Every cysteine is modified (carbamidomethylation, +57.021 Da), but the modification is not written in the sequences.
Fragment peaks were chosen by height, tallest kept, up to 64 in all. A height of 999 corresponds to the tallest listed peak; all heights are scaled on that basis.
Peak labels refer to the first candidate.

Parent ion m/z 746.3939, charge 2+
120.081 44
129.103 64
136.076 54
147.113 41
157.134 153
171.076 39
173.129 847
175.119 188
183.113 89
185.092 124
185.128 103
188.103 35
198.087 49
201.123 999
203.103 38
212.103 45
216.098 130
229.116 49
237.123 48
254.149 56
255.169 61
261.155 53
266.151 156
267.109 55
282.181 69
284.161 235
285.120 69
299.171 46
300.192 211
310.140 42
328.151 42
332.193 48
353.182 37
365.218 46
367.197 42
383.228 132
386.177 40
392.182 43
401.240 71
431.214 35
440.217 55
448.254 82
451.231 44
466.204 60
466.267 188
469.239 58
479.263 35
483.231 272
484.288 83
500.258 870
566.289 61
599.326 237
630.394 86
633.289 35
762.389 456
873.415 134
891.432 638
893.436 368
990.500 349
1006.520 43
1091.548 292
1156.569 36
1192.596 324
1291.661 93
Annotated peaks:
- y1+, 175.119
- y4+, 500.258
- y5+, 599.326
- y6+, 762.389
- y7+, 891.432
- y8+, 990.500
- y9+, 1091.548
- y10+, 1192.596
- y11+, 1291.661
- b2+, 201.123
- b3+, 300.192
- b4+, 401.240
- y3-NH3+, 386.177
- y4-NH3+, 483.231
- y7-H2O+, 873.415
- b2-H2O+, 183.113
- b3-H2O+, 282.181
- b4-H2O+, 383.228
- a2+, 173.129
- internal TT-H2O, 185.092
- internal TT, 203.103
- internal PN, 212.103
- internal VE, 229.116
- internal VEY, 392.182
- internal TTVE, 431.214
- immonium Y, 136.076
Putative IDs:
  SIVTTVEYVPNNR (confidence 99%)
Monoisotopic mass: 1490.7729 Da
Source protein: Lipopolysaccharide-induced tumor necrosis factor-alpha factor (LOC118262743, A0A2H1W2I3)
Protein positions: 81-93
Protein's organism: Spodoptera frugiperda
Neutral mass: 1490.773 Da
Order not shown by the fragments: S1-I2, P10-N12

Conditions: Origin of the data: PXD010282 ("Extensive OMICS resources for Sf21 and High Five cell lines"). Species in the dataset: Spodoptera frugiperda and Trichoplusia ni. Sample details: strain: Sf21; material: cells; extract: tryptic peptides, high pH reversed-phase prefractionated; method: MaxQuant Andromeda peak list, HCD FTMS. Enzyme: trypsin. These are deconvoluted peaks, so an ion of higher charge, the precursor included, can appear at its 1+ m/z.